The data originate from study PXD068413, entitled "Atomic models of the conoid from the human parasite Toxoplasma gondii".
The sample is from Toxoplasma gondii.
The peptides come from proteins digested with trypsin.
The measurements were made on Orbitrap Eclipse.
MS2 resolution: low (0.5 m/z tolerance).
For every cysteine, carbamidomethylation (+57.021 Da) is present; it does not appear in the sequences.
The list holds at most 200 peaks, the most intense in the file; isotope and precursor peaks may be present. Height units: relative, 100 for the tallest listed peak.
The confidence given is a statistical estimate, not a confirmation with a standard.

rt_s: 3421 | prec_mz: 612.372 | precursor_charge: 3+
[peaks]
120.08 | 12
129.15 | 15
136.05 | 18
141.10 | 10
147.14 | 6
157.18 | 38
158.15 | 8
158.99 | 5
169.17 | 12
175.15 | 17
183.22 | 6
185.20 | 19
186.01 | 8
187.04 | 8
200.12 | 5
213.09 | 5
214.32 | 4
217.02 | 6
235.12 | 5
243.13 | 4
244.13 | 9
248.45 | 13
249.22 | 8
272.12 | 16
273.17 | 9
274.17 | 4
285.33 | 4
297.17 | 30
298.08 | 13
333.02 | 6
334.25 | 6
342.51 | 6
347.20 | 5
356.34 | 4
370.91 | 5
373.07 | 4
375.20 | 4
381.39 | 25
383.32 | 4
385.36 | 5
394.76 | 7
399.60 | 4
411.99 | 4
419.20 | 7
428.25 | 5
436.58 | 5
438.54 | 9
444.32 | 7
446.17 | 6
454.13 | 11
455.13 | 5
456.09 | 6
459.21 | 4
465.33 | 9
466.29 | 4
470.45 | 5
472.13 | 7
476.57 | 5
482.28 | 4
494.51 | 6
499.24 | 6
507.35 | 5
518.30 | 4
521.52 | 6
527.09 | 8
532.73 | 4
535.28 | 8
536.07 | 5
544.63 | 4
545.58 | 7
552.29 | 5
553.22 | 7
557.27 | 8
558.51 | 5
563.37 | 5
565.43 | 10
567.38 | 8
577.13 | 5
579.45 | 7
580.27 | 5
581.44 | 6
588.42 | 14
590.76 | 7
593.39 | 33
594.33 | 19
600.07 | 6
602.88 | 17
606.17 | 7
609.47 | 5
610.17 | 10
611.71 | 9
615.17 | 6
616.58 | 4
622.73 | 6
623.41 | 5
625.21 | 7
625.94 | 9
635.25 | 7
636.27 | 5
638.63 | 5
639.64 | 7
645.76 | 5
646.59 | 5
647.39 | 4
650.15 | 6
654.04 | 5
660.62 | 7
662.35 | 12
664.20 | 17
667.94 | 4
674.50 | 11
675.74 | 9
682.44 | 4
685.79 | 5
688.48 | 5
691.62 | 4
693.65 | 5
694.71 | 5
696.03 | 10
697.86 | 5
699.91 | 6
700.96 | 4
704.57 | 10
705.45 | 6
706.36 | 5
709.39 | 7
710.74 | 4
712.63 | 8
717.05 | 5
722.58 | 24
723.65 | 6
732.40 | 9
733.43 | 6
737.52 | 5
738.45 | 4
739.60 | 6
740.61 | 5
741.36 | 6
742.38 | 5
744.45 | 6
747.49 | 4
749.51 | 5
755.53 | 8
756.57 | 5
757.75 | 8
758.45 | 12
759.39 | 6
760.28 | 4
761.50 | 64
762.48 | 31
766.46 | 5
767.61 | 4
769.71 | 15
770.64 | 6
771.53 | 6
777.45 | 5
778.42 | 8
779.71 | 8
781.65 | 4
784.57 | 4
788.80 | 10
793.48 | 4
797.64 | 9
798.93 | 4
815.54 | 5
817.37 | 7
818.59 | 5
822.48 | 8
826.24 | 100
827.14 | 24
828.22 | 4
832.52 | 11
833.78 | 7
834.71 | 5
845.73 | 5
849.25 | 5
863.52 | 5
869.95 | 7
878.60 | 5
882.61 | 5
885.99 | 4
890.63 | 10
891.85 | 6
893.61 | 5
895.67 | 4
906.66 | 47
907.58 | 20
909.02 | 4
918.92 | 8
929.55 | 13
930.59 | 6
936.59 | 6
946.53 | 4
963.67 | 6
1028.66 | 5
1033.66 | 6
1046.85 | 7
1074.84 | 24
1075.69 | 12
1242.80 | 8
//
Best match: AILLRPLEPAPAPHLAR [99%]
Monoisotopic mass: 1834.0941 Da | Matched intensity: 31% | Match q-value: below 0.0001 | Neutral mass: 1834.094 Da | Residues the ladder does not order: A1-I2, L4-R5, P6-E8, P11-A12, P13-A16
Assigned peaks: 157.18 a2 or y1-H2O, 175.15 y1, 185.20 b2, 297.17 y5^2, 381.39 y7^2, 454.13 b8^2, 465.33 y9^2, 567.38 b5, 593.39 y5, 761.50 y7, 762.48 y7 isotope, 769.71 y14^2, 826.24 y15^2, 832.52 y8, 906.66 b8, 907.58 b8 isotope, 929.55 y9, 930.59 y9 isotope, 1074.84 b10, 1075.69 b10 isotope, 1242.80 b12